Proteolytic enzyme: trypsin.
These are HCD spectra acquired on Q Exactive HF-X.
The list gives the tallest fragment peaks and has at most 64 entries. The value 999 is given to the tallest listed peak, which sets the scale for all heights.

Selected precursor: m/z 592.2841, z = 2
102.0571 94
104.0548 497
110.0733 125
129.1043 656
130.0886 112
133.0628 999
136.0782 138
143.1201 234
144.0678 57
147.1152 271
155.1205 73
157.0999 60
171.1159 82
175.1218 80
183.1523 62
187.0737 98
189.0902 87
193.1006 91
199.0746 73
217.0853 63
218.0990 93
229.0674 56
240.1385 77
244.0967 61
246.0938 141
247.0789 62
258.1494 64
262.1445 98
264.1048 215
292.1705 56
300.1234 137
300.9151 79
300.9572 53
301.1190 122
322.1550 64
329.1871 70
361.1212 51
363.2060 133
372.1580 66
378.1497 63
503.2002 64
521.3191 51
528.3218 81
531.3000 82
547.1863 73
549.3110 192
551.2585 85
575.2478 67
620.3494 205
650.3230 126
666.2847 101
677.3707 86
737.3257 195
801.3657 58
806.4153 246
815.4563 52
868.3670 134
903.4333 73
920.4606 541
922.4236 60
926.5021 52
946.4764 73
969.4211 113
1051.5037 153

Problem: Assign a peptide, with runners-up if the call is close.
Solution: KYASVAGENMN (confidence 99%)

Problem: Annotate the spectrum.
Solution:
133.0628 y(1)
264.1048 y(2)
378.1497 y(3)
292.1705 b(2)
363.2060 b(3)
549.3110 b(5)
620.3494 b(6)
677.3707 b(7)
806.4153 b(8)
920.4606 b(9)
1051.5037 b(10)
246.0938 y(2)-H2O
247.0789 y(2)-NH3
361.1212 y(3)-NH3
547.1863 y(5)-NH3
531.3000 b(5)-H2O
903.4333 b(9)-NH3
521.3191 a(5)
143.1201 int(VA-CO)
171.1159 int(VA)
187.0737 int(GE)
240.1385 int(ASV-H2O)
244.0967 int(EN)
258.1494 int(ASV)
301.1190 int(GEN)
329.1871 int(ASVA)
372.1580 int(AGEN)
102.0571 imm(E)
104.0548 imm(M)
136.0782 imm(Y)

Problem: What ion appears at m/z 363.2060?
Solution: The signal at m/z 363.2060 is annotated b(3): the first 3 residues (KYA), charge 1+.

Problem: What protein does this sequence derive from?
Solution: Cytochrome bb' ubiquinol oxidase (Subunit I) (cydA, A0A1D2KF79, Brochothrix thermosphacta), residues 314 to 324.